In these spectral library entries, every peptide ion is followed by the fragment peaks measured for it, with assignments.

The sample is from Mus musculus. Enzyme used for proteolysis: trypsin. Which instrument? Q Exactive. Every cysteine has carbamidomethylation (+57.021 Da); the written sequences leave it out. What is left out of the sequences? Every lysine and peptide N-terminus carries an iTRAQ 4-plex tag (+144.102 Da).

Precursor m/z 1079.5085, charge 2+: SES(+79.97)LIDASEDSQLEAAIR
101.0879 4; 110.0715 14; 120.0809 4; 131.8276 2; 145.1091 19 "intact tag"
145.1140 6; 158.0926 9 "y1-NH3"; 175.1192 55 "y1"; 204.1446 8 "a1"; 227.0820 5
232.1396 20 "b1"; 239.1617 4; 271.1765 4 "y2-NH3"; 288.2029 4 "y2"; 291.2152 5
317.2518 2; 332.1092 3 "internal SED"; 333.1891 13 "a2"; 359.2395 8 "y3"; 360.2002 5
361.1852 25 "b2"; 378.2100 4; 430.2056 85 "b3-H3PO4"; 430.2774 40 "y4"; 448.2164 11
497.2829 4; 504.3281 3; 515.2963 41; 542.3029 3; 543.2901 100 "b4-H3PO4"
559.3204 10 "y5"; 561.3052 3; 628.3777 20; 656.3742 21 "b5-H3PO4"; 672.4022 9 "y6"
771.4014 50 "b6-H3PO4"; 800.4607 5 "y7"; 842.4324 9 "b7-H3PO4"; 887.4947 66 "y8"; 911.4589 4
1002.5173 11 "y9"; 1021.5101 3; 1030.5167 15 "parent-H3PO4++"; 1058.5106 4 "b9-H3PO4"; 1131.5619 9 "y10"
1173.5433 4 "b10-H3PO4"; 1218.5963 19 "y11"; 1271.6252 5 "y12-H2O"; 1289.6359 46 "y12"; 1404.6571 39 "y13"
1517.7443 14 "y14"; 1630.8085 3; 1699.8510 3 "y16-H3PO4"; 1811.8896 3; 1828.8849 4 "y17-H3PO4"
1915.9092 11
Assignment confidence: very high, 99%

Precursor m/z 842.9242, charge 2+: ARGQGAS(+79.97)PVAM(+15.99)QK
145.1091 17 "intact tag"; 145.1137 4; 228.1816 8; 291.2147 32 "y1"; 330.2256 5
372.2477 9 "b2"; 401.2629 5 "y2-H2O"; 402.2465 13 "y2-NH3"; 412.2377 4; 419.2741 12 "y2"
426.2344 5 "b8-H3PO4++"; 475.7679 4 "b9-H3PO4++"; 502.3112 21 "y3-CH4SO"; 511.2872 5 "b10-H3PO4++"; 540.3014 4 "b4-NH3"
557.3290 5 "b4"; 566.3104 4 "y3"; 573.3478 23 "y4-CH4SO"; 597.3229 4 "b5-NH3"; 614.3487 6 "b5"
637.3464 4 "y4"; 657.3921 7 "a6"; 685.3864 6 "b6"; 689.8855 3; 719.9111 3
726.4099 3; 737.3806 8; 739.4303 3; 744.9171 3; 747.9409 6
752.9319 9; 753.4270 29; 754.4078 51 "b7-H3PO4"; 761.4396 11; 761.9384 100
769.4688 26 "y6-CH4SO"; 770.9445 45; 772.4189 5; 784.9320 4; 785.4304 4
793.9385 19 "parent-H3PO4++"; 802.9432 11; 810.9258 3 "parent-CH4SO++"; 833.4659 7 "y6"; 838.4931 4
922.5324 11; 940.5421 4; 950.5295 5 "b9-H3PO4"; 993.5709 5; 1011.5809 3
1021.5685 6 "b10-H3PO4"; 1104.6012 5; 1122.6130 3; 1204.6649 3; 1232.6552 3
1233.6595 5; 1250.6761 10; 1267.7008 8; 1361.7443 3; 1378.7673 13
1379.7677 14; 1396.7789 4; 1406.7590 4; 1407.7686 6
Assignment confidence: very high, 99%